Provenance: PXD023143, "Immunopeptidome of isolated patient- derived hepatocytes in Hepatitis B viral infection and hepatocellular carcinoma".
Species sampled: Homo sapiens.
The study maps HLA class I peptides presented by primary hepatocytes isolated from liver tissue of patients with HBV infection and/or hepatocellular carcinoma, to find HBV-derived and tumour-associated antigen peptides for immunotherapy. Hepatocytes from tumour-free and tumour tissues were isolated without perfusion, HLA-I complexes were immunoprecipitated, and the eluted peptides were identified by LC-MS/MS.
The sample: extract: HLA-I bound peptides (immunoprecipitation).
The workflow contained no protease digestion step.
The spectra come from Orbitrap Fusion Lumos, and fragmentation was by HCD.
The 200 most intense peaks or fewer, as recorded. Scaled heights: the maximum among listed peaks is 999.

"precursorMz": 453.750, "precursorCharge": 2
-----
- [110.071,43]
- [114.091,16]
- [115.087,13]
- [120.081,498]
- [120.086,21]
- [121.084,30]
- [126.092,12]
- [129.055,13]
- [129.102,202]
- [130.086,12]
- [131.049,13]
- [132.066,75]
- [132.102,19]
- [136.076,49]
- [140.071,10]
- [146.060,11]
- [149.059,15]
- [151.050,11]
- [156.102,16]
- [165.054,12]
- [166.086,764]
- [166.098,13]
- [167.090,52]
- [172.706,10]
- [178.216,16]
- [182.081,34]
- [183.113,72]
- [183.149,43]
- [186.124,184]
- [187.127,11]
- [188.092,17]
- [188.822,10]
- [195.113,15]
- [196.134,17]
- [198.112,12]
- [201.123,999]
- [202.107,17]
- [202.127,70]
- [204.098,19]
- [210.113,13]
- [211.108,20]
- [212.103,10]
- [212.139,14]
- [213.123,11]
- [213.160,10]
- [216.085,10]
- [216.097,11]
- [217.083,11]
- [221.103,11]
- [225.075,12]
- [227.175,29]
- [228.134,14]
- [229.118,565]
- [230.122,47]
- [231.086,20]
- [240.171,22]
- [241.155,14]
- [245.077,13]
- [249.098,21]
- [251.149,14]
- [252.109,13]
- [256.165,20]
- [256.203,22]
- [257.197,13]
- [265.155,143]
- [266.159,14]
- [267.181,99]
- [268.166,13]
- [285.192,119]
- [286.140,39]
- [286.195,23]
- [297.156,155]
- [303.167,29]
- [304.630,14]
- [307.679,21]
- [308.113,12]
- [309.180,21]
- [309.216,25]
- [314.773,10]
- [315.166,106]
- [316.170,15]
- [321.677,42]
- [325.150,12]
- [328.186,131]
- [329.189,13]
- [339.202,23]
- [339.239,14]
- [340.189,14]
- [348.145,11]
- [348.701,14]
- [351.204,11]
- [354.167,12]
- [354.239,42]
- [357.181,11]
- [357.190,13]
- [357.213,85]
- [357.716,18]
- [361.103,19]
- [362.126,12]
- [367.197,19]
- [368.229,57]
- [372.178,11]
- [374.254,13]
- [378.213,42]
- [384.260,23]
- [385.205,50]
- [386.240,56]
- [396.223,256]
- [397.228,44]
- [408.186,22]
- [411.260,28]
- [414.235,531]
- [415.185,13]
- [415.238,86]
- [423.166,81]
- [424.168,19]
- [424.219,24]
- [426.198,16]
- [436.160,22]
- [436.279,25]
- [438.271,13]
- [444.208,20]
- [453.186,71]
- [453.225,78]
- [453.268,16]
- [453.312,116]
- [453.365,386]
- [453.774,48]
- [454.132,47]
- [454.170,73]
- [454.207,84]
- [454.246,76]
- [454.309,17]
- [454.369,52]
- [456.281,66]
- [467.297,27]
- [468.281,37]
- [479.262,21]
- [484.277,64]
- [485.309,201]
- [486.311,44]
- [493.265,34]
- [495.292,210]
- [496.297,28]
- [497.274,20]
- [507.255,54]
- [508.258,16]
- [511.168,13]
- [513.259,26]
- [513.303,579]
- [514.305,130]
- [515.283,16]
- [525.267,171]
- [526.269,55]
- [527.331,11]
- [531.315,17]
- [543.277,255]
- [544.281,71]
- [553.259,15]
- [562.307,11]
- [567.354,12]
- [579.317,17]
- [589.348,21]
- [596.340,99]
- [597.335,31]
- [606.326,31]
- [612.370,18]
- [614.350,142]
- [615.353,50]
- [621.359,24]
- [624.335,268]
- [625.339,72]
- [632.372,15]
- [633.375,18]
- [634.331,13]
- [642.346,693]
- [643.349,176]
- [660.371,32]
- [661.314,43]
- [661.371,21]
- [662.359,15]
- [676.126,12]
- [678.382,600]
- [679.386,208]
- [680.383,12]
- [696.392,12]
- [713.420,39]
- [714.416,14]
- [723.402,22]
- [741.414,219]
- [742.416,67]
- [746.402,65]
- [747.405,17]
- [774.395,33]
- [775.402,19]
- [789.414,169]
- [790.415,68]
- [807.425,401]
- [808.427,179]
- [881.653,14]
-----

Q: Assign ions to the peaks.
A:
166.086: y1 +F
265.155: y2 +V
493.265: y4 +VE
621.359: y5 +K
678.382: y6 +G
807.425: y7 +E
229.118: b2 +VE
286.140: b3 +G
414.235: b4 +K
513.303: b5 +V
642.346: b6 +E
321.677: b6 2+
741.414: b7 +V
660.371: y6-H2O
789.414: y7-H2O
211.108: b2-H2O
396.223: b4-H2O
495.292: b5-H2O
624.335: b6-H2O
723.402: b7-H2O
201.123: a2
386.240: a4
485.309: a5
614.350: a6
713.420: a7
186.124: GK internal
285.192: GKV internal
297.156: EGK-H2O internal
315.166: EGK internal
328.186: VEV internal
339.202: KVE-H2O internal
357.213: KVE internal
456.281: KVEV internal
120.081: immonium F
121.084: immonium F isotope
167.090: y1 isotope
187.127: GK internal isotope
202.127: a2 isotope
230.122: b2 isotope
266.159: y2 isotope
286.195: GKV internal isotope
316.170: EGK internal isotope
329.189: VEV internal isotope
397.228: b4-H2O isotope
415.238: b4 isotope
486.311: a5 isotope
496.297: b5-H2O isotope
514.305: b5 isotope
615.353: a6 isotope
625.339: b6-H2O isotope
643.349: b6 isotope
661.371: y6-H2O isotope
679.386: y6 isotope
742.416: b7 isotope
790.415: y7-H2O isotope
808.427: y7 isotope

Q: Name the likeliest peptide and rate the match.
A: VEGKVEVF
Estimated probability: 0.99